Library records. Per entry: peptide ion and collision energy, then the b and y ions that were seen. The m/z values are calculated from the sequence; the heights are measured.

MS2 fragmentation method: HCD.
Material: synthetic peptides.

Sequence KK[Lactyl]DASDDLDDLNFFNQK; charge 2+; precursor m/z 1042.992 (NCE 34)
147.113 416 y1
275.171 242 y2
329.218 653 b2
389.214 989 y3
444.245 381 b3
536.283 999 y4
683.351 349 y5
717.341 343 b6
797.394 254 y6
832.368 382 b7
910.478 200 y7
945.452 181 b8
1060.479 328 b9
1175.506 628 b10
1288.590 220 b11
1368.643 193 y11
1402.633 378 b12
1549.702 159 b13

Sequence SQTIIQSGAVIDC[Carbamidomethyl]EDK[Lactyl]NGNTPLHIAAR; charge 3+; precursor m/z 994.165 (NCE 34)
175.119 999 y1
216.098 992 b2
246.156 237 y2
317.146 646 b3
317.193 534 y3
430.230 280 b4
430.277 310 y4
525.296 842 y10++
567.336 305 y5
777.473 608 y7
878.521 207 y8
884.426 275 y15++
1049.585 392 y10
1163.628 304 y11
1363.744 319 y12

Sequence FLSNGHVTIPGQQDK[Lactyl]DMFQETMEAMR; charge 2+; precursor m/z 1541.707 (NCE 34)
175.119 350 y1
377.197 410 y3
656.315 999 b6
738.327 134 y6
755.383 708 b7
856.431 726 b8
867.370 131 y7
969.515 332 b9
1142.497 131 y9
1273.537 549 y10
1588.680 302 y12

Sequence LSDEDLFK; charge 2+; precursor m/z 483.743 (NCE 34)
147.113 196 y1
201.123 164 b2
294.181 513 y2
316.150 16 b3
326.171 7 y5++
407.265 213 y3
445.193 59 b4
522.292 144 y4
560.220 160 b5
651.335 215 y5
766.362 390 y6
853.394 999 y7

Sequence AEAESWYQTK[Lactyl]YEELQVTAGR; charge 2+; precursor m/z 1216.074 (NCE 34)
175.119 773 y1
201.087 961 b2
232.140 180 y2
272.124 306 b3
303.178 389 y3
404.225 999 y4
503.294 369 y5
631.352 394 y6
744.436 503 y7
1002.521 590 y9
1165.585 814 y10
1466.749 335 y12
1594.807 303 y13